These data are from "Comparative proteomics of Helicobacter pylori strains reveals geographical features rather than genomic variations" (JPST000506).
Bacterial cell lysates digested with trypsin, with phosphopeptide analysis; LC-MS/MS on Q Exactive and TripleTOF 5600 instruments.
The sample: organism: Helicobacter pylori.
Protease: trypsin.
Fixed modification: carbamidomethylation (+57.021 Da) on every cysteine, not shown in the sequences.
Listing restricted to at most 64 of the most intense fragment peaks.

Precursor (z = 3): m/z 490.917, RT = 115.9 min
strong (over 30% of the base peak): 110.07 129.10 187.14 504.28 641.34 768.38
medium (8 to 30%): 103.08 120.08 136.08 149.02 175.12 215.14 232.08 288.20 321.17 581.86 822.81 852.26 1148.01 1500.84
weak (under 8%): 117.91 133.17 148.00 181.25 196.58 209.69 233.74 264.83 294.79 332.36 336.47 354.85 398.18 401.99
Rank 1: KMQEAEIHSEIR
Certainty: very likely
Modified residues: none; Monoisotopic mass: 1469.7297 Da; Bonds covered: 4 of 11; Neutral mass: 1469.729 Da; Order taken from the database: K1-I7, S9-E10
Assigned peaks: {"175.12": "y1", "288.20": "y2", "504.28": "y4", "641.34": "y5", "321.17": "y5^2+", "110.07": "imm. H"}